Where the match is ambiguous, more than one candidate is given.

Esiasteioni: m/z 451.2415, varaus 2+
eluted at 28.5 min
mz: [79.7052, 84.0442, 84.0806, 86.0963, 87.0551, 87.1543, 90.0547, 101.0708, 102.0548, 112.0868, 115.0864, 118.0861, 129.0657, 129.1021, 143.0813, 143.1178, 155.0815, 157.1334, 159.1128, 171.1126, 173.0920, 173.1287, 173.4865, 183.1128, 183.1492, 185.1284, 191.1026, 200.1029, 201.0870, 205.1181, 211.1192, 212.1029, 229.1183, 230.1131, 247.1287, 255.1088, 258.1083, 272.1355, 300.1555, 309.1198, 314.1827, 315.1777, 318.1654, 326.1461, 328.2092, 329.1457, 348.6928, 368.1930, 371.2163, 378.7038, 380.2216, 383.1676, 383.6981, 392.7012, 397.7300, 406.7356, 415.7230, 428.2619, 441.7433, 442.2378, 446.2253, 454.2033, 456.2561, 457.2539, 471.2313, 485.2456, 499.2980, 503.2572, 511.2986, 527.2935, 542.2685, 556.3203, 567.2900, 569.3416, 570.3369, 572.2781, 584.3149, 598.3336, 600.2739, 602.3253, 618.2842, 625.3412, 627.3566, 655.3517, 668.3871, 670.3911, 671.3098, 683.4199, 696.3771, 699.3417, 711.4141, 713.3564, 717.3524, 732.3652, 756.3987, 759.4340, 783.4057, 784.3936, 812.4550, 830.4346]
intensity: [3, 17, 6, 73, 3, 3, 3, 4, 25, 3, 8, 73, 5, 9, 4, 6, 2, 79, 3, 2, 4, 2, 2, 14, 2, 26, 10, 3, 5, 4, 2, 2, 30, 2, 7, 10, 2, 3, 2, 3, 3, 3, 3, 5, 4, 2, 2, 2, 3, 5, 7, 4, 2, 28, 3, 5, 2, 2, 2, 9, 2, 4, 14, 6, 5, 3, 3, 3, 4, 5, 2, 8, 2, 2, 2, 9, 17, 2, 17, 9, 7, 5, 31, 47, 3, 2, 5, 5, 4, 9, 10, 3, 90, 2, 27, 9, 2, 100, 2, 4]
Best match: AIDRAGAEV
ID confidence: 0.99
Runners-up: none
Mods: none
Molecular formula: C37H64N12O14
Monoisotopic mass: 900.4665 Da
Error: +2.2 ppm
Bond coverage: 8 of 8
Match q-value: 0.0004
Source protein: Apoptosis-inducing factor 1, mitochondrial (AIFM1, O95831)
Position in protein: 269-277
Organism: Homo sapiens
Neutral mass: 900.468 Da
Order not fixed by the main ion series: none
Annotated peaks:
  118.09 y1
  247.13 y2
  318.17 y3
  446.23 y5
  602.33 y6
  717.35 y7
  830.43 y8
  415.72 y8^2
  185.13 b2
  300.16 b3
  456.26 b4
  527.29 b5
  584.31 b6
  655.35 b7
  784.39 b8
  392.70 b8^2
  229.12 y2-18
  699.34 y7-18
  567.29 b6-17
  383.70 b8-18^2
  157.13 a2
  428.26 a4
  499.30 a5
  556.32 a6
  627.36 a7
  756.40 a8
  442.24 p-18^2
  101.07 internal AG-28
  129.07 internal AG
  173.09 internal AE-28
  200.10 internal AGA
  201.09 internal AE
  258.11 internal GAE
  272.14 internal DR
  329.15 internal AGAE
  84.04 imm(E-18)
  86.10 imm(L/I)
  102.05 imm(E)
  112.09 imm(R-17)

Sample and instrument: This one is from Homo sapiens. The sample: run type: fraction series; strain: SK-N-MC expressing HLA-A*02:01; material: cells; health: Ewing sarcoma; treatment: interferon gamma; dose: 100 IU/mL; time: 24 h; extract: HLA class I peptides (bb7.2 immunoprecipitation); fraction: 10. Protease treatment was omitted before the peptides were measured. Note that the data were acquired on Orbitrap Fusion with HCD fragmentation.